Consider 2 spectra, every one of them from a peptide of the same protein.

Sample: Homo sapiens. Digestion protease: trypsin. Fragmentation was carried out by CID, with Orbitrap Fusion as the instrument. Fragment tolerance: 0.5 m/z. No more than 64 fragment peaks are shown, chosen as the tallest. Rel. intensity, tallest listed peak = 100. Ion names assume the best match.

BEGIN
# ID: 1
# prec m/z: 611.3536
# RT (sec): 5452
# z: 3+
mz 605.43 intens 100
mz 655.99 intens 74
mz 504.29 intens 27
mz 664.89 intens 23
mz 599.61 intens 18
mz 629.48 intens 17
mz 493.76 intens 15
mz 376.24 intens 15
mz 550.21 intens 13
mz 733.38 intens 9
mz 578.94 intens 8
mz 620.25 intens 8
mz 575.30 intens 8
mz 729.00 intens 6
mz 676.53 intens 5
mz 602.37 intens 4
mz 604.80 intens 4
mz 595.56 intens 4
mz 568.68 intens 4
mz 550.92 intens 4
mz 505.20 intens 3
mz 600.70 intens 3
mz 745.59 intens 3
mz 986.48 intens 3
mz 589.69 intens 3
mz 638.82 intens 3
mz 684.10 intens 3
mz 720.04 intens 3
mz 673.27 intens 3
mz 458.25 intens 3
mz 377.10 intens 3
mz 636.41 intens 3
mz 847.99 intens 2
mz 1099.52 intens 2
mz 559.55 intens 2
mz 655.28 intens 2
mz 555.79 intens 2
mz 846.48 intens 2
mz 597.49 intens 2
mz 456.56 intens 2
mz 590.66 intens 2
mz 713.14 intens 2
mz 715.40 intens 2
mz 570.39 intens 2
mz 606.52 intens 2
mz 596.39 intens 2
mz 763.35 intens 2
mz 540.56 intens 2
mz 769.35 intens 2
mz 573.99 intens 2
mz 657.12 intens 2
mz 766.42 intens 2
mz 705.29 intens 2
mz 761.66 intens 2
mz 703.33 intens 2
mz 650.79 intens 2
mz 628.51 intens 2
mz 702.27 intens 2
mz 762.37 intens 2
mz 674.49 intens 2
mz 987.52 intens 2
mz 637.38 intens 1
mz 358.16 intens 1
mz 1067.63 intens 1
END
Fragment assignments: 376.24 is y1 | 377.10 is y1 iso1 | 458.25 is b6++ | 493.76 is b7++ | 504.29 is y2 | 505.20 is y2 iso1 | 550.21 is b8++ | 575.30 is y3 | 578.94 is b9++ | 602.37 is b3 | 605.43 is precursor-H2O+++ | 629.48 is b10++ | 655.99 is b11-H2O++ | 664.89 is b11++ | 673.27 is b4 | 676.53 is y4 | 715.40 is y5-H2O | 729.00 is b12++ | 733.38 is y5 | 846.48 is y6 | 986.48 is b7 | 987.52 is b7 iso1 | 1099.52 is b8
Potential peptides: {"(+229.16)-VC(+57.02)LAQNALGTAQK(+229.16)": "near certain"}

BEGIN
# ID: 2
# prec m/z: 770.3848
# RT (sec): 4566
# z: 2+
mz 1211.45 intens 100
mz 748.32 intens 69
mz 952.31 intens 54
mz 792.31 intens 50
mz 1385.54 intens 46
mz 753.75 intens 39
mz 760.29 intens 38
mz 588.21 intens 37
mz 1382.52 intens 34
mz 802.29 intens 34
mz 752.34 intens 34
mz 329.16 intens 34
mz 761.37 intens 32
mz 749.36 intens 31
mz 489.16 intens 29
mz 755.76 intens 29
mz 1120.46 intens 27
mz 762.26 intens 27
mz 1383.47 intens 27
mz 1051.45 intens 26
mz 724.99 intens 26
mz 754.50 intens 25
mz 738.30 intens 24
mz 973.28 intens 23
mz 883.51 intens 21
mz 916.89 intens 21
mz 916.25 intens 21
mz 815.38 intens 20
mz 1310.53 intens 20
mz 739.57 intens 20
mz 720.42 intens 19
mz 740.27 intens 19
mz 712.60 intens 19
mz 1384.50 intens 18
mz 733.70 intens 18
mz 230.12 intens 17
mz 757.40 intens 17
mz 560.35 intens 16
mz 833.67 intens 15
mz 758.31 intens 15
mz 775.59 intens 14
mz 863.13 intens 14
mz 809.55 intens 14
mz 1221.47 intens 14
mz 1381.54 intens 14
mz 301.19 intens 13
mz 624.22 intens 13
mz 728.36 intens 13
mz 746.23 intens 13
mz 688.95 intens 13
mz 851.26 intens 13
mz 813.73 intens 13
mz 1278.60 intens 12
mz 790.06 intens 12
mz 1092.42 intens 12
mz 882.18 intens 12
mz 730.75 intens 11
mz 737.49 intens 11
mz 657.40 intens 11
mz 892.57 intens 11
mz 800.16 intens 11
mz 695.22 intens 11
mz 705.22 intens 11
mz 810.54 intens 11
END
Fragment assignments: 301.19 is a1 | 329.16 is b1 | 489.16 is b2 | 560.35 is a3 | 588.21 is b3 | 624.22 is y6 | 695.22 is y7 | 748.32 is b4 | 749.36 is b4 iso1 | 792.31 is y8 | 916.25 is b6 | 952.31 is y9 | 973.28 is b7 | 1051.45 is y10 | 1092.42 is a8 | 1120.46 is b8 | 1211.45 is y11 | 1221.47 is b9 | 1278.60 is b10
Potential peptides: {"(+229.16)-VC(+57.02)VC(+57.02)PAGFTGSR": "near certain"}

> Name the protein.
Basement membrane-specific heparan sulfate proteoglycan core protein (HSPG2, P98160).